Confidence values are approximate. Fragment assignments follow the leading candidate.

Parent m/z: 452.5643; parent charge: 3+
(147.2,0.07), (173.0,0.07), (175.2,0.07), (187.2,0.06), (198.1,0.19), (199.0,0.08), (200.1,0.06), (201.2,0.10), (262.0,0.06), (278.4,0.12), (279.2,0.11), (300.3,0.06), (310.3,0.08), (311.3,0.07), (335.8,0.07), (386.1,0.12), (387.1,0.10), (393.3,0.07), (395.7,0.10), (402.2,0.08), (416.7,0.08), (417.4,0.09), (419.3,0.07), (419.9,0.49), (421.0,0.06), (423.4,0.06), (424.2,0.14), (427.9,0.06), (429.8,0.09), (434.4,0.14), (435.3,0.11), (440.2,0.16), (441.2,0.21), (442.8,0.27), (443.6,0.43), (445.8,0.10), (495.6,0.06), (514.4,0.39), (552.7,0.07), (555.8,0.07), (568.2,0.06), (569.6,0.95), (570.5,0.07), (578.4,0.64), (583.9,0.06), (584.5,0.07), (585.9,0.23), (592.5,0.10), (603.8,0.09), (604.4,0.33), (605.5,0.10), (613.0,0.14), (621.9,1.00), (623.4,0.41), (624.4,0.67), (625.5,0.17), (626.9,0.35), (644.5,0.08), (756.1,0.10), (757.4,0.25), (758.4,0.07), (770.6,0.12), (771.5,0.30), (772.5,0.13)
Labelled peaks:
ion	m/z
y1 +K	147.2
y5^2	278.4
y6^2 +D	335.8
y7^2 +D	393.3
y9^2 +IE	514.4
y10^2 +Q	578.4
y10^3	386.1
y11^2 +S	621.9
b2 +IS	201.2
b4-H2O	424.2
b8-H2O^2	442.8
a2	173.0
Likeliest peptide: ISQIEDDTHVAK (prob. 0.99)
Mods: none
Molecular formula: C57H94N16O22
Monoisotopic mass: 1354.6729 Da
Error: -1.3 ppm
Cleavages seen: 7 of 11
Observed mass: 1354.671 Da

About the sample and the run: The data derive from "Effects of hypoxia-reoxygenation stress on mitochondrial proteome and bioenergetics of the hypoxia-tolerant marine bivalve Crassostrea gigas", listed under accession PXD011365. The sample is from Magallana gigas. Sample conditions: material: gill mitochondria. Digested with trypsin. Spectra were acquired by CID fragmentation. Fragment masses are of low resolution, good to about 0.5 m/z.